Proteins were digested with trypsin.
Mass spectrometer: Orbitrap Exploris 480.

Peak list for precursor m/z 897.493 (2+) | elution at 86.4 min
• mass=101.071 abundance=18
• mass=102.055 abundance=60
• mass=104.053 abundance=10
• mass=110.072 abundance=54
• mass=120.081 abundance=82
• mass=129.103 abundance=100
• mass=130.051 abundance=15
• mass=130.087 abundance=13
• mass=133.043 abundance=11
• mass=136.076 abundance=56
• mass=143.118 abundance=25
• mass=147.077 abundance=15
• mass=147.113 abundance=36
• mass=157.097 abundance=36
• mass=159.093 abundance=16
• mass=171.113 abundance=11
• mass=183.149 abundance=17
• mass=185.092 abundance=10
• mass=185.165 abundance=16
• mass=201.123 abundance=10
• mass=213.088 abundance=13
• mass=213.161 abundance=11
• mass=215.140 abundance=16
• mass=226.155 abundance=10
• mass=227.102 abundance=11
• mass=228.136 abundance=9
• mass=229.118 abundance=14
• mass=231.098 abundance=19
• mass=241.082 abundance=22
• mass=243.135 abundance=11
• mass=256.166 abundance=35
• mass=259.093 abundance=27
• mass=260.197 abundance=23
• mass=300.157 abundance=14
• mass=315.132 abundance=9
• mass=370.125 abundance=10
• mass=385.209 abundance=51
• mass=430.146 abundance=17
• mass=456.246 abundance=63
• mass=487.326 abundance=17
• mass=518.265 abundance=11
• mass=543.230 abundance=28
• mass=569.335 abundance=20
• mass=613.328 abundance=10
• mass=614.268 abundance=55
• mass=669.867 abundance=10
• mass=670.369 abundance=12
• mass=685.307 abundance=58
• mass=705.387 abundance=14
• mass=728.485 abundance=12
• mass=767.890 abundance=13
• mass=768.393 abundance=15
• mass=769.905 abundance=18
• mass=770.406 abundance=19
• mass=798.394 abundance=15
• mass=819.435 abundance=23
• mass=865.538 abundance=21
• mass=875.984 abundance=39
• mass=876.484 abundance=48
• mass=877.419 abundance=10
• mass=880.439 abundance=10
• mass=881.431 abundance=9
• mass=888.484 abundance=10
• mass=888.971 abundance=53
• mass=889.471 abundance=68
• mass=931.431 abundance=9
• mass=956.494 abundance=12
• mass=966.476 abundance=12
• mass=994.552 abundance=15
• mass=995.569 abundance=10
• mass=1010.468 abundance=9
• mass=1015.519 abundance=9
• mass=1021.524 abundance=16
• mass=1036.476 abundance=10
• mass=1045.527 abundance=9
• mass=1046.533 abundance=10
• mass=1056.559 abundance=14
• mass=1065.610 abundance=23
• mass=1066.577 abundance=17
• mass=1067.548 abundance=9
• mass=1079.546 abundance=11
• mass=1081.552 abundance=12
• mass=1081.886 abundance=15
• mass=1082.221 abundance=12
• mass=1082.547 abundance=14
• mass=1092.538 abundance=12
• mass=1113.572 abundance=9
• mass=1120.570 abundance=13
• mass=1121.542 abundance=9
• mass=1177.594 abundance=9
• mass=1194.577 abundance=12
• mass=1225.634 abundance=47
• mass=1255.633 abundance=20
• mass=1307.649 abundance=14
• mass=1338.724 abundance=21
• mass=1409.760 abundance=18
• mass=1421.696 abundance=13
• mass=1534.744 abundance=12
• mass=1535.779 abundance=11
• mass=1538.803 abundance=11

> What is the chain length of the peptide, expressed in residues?
Length: 15 residues.

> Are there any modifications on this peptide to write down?
Yes, it bears carbamylation on the N-terminus and carbamidomethylation on C6.

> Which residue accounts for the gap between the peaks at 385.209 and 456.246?
Gap 71.037: alanine (A), residue mass 71.037.

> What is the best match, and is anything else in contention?
(carb)-LVEALC(cam)AEHQINLIK (90%)

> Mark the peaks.
101.071 is immonium Q | 102.055 is immonium E | 110.072 is immonium H | 129.103 is a1 | 130.087 is y1-NH3 | 133.043 is immonium C(cam) | 147.113 is y1 | 157.097 is b1 | 256.166 is b2 | 260.197 is y2 | 300.157 is internal VEA | 385.209 is b3 | 456.246 is b4 | 487.326 is y4 | 569.335 is b5 | 613.328 is y10 2+ | 669.867 is y11 2+ | 670.369 is y11 2+ isotope | 705.387 is y12 2+ | 767.890 is b13 2+ | 768.393 is b13 2+ isotope | 769.905 is y13 2+ | 770.406 is y13 2+ isotope | 819.435 is y14 2+ | 865.538 is y7 | 888.484 is precursor-H2O 2+ | 888.971 is precursor-NH3 2+ | 889.471 is precursor-NH3 2+ isotope | 1065.610 is y9 | 1225.634 is y10 | 1307.649 is b11 | 1338.724 is y11 | 1409.760 is y12 | 1421.696 is b12 | 1538.803 is y13

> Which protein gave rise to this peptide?
Small ribosomal subunit protein eS12 (RPS12, P25398), residues 64 to 78.